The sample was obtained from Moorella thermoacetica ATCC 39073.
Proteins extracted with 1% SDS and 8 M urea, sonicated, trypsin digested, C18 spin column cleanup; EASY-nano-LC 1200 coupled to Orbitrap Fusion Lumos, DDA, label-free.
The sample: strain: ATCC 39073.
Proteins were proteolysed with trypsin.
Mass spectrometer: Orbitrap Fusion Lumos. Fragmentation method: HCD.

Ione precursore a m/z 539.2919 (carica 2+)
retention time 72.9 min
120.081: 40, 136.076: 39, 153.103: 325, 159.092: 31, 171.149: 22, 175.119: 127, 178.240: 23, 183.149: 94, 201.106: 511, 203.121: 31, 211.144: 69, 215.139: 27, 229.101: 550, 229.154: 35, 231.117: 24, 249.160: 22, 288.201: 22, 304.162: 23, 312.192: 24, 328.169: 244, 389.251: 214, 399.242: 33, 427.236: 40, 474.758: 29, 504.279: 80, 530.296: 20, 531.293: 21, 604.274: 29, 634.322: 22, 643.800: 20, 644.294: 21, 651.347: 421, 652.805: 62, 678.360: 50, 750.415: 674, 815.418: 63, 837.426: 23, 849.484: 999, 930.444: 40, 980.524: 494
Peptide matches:
1) PMVVFDTLR: confident
Calculated monoisotopic mass: 1076.5689 Da
Precursor error: +0.4 ppm
Cleavages seen: 8 of 8
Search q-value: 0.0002
Fragment assignments:
120.081: 40 "imm. F", 136.076: 39 "n/a", 153.103: 325 "n/a", 159.092: 31 "n/a", 171.149: 22 "n/a", 175.119: 127 "y(1)+", 178.240: 23 "n/a", 183.149: 94 "n/a", 201.106: 511 "a(2)+", 203.121: 31 "MV-CO internal", 211.144: 69 "n/a", 215.139: 27 "TL internal", 229.101: 550 "b(2)+", 229.154: 35 "n/a", 231.117: 24 "MV internal", 249.160: 22 "n/a", 288.201: 22 "y(2)+", 304.162: 23 "n/a", 312.192: 24 "n/a", 328.169: 244 "b(3)+", 389.251: 214 "y(3)+", 399.242: 33 "a(4)+", 427.236: 40 "b(4)+", 474.758: 29 "n/a", 504.279: 80 "y(4)+", 530.296: 20 "n/a", 531.293: 21 "n/a", 604.274: 29 "n/a", 634.322: 22 "y(5)-NH3+", 643.800: 20 "n/a", 644.294: 21 "n/a", 651.347: 421 "y(5)+", 652.805: 62 "n/a", 678.360: 50 "n/a", 750.415: 674 "y(6)+", 815.418: 63 "n/a", 837.426: 23 "n/a", 849.484: 999 "y(7)+", 930.444: 40 "n/a", 980.524: 494 "y(8)+"